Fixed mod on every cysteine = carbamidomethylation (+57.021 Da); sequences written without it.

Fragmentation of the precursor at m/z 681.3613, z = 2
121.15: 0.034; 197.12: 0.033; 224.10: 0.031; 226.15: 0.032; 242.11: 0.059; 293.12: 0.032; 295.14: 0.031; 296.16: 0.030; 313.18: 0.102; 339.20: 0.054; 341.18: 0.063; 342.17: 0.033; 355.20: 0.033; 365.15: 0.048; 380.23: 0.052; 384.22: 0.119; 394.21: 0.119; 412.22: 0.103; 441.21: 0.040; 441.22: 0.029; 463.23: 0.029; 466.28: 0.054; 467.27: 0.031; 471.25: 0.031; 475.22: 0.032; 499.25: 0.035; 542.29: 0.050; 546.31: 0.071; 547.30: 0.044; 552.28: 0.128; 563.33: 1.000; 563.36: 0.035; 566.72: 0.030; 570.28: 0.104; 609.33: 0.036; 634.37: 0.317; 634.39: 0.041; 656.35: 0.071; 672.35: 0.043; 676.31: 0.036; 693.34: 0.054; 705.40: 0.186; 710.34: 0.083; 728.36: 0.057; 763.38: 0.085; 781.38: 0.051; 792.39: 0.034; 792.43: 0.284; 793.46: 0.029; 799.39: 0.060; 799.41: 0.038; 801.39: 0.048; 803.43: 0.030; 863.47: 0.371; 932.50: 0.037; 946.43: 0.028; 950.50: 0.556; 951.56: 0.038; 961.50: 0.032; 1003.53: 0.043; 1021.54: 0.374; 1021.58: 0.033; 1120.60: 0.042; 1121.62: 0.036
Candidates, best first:
* SGPVASASAAPPPPR, probability 99%
Explained intensity: 78%
Cleavages seen: 10 of 14
Observed mass: 1360.708 Da
Order not shown by the fragments: S1-G2, P12-R15
Fragment annotation:
121.15: 0.034 unassigned; 197.12: 0.033 unassigned; 224.10: 0.031 b3-H2O; 226.15: 0.032 unassigned; 242.11: 0.059 b3; 293.12: 0.032 unassigned; 295.14: 0.031 unassigned; 296.16: 0.030 unassigned; 313.18: 0.102 a4; 339.20: 0.054 unassigned; 341.18: 0.063 b4; 342.17: 0.033 unassigned; 355.20: 0.033 internal PVAS; 365.15: 0.048 unassigned; 380.23: 0.052 unassigned; 384.22: 0.119 a5; 394.21: 0.119 b5-H2O; 412.22: 0.103 b5; 441.21: 0.040 unassigned; 441.22: 0.029 unassigned; 463.23: 0.029 unassigned; 466.28: 0.054 y4; 467.27: 0.031 unassigned; 471.25: 0.031 a6; 475.22: 0.032 unassigned; 499.25: 0.035 b6; 542.29: 0.050 a7; 546.31: 0.071 y5-NH3; 547.30: 0.044 unassigned; 552.28: 0.128 b7-H2O; 563.33: 1.000 y5; 563.36: 0.035 unassigned; 566.72: 0.030 unassigned; 570.28: 0.104 b7; 609.33: 0.036 y13++; 634.37: 0.317 y6; 634.39: 0.041 unassigned; 656.35: 0.071 unassigned; 672.35: 0.043 parent-H2O++; 676.31: 0.036 unassigned; 693.34: 0.054 unassigned; 705.40: 0.186 y7; 710.34: 0.083 b9-H2O; 728.36: 0.057 b9; 763.38: 0.085 unassigned; 781.38: 0.051 b10-H2O; 792.39: 0.034 unassigned; 792.43: 0.284 y8; 793.46: 0.029 unassigned; 799.39: 0.060 b10; 799.41: 0.038 unassigned; 801.39: 0.048 unassigned; 803.43: 0.030 unassigned; 863.47: 0.371 y9; 932.50: 0.037 y10-H2O; 946.43: 0.028 unassigned; 950.50: 0.556 y10; 951.56: 0.038 unassigned; 961.50: 0.032 unassigned; 1003.53: 0.043 y11-H2O; 1021.54: 0.374 y11; 1021.58: 0.033 unassigned; 1120.60: 0.042 y12; 1121.62: 0.036 unassigned

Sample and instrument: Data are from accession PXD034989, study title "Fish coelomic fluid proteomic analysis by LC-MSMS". Proteins were digested with trypsin. Measurements were performed with timsTOF Pro as the instrument.